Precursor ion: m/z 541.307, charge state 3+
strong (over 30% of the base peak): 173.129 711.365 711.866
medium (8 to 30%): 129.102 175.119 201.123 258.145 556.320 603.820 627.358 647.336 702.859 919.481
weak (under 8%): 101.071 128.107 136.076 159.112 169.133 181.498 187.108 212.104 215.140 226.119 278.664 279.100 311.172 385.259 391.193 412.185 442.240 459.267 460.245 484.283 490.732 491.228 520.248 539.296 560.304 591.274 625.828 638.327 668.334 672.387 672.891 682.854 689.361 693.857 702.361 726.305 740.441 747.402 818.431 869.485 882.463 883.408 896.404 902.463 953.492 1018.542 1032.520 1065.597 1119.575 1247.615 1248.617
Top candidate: KGENKPVEIAPNVAR, very strong
Modified residues: none; Formula: C70H120N22O22; Matched intensity: 16%; Protein match: SWIRM domain-containing protein (TGME49_286920, S8FBF5); Organism: Toxoplasma gondii; Observed mass: 1620.899 Da; Order not fixed by the main ion series: G2-K5, P6-V7, N12-A14
Assigned peaks: 175.12 -> y1 | 278.66 -> y5²⁺ | 412.19 -> b4-NH3 | 442.24 -> y4-NH3 | 459.27 -> y4 | 539.30 -> b5-H2O | 556.32 -> y5 | 627.36 -> y6 | 740.44 -> y7 | 747.40 -> y14²⁺ | 869.49 -> y8 | 882.46 -> b8 | 1065.60 -> y10

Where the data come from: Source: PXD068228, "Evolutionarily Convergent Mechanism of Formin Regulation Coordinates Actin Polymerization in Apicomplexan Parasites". The sample derives from Toxoplasma gondii ME49. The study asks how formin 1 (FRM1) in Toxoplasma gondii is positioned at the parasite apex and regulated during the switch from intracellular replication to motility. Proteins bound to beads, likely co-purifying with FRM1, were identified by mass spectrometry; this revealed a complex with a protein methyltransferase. Recorded for this sample: strain: ME49; extract: in-gel tryptic digest. The digesting enzyme was trypsin. MS instrument: Orbitrap Eclipse.